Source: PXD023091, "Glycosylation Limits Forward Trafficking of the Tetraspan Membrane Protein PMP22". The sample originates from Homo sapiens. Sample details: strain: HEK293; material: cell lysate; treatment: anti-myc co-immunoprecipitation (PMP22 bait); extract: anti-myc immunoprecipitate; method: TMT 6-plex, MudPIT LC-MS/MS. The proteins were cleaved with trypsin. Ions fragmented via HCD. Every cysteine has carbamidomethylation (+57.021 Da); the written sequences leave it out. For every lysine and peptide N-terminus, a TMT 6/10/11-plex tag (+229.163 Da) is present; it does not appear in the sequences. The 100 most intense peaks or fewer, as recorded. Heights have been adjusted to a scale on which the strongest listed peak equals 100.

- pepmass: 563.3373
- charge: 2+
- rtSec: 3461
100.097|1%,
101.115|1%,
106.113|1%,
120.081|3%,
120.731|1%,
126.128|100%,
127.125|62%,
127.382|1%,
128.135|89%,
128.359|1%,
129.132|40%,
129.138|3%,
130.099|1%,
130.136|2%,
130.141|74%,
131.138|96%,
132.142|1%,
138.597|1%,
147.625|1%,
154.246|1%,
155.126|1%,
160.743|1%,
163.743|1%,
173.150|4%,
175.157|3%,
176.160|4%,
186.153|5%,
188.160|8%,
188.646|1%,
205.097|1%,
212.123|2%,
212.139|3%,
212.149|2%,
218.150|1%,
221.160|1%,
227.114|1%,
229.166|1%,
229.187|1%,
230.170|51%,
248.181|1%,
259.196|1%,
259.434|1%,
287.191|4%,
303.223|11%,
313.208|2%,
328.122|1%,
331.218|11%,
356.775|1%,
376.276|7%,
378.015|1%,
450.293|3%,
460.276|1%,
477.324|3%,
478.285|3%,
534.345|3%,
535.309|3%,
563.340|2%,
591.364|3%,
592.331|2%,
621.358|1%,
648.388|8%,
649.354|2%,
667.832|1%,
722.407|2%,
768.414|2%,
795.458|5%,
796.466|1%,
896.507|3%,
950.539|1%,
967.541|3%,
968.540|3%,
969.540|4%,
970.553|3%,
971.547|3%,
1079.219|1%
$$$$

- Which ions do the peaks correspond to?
  376.276	y1 +K
477.324	y2 +T
534.345	y3 +G
591.364	y4 +G
648.388	y5 +G
795.458	y6 +F
331.218	b1 +T
478.285	b2 +F
535.309	b3 +G
592.331	b4 +G
649.354	b5 +G
460.276	b2-H2O
303.223	a1
450.293	a2
621.358	a5
563.340	precursor++
120.081	immonium F
230.170	tag ion
126.128	tag reporter
127.125	tag reporter
128.135	tag reporter
129.132	tag reporter
129.138	tag reporter
130.136	tag reporter
130.141	tag reporter
131.138	tag reporter
132.142	tag reporter isotope
796.466	y6 isotope

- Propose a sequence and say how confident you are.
  TFGGGTK - 0.99

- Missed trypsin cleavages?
  No site was missed.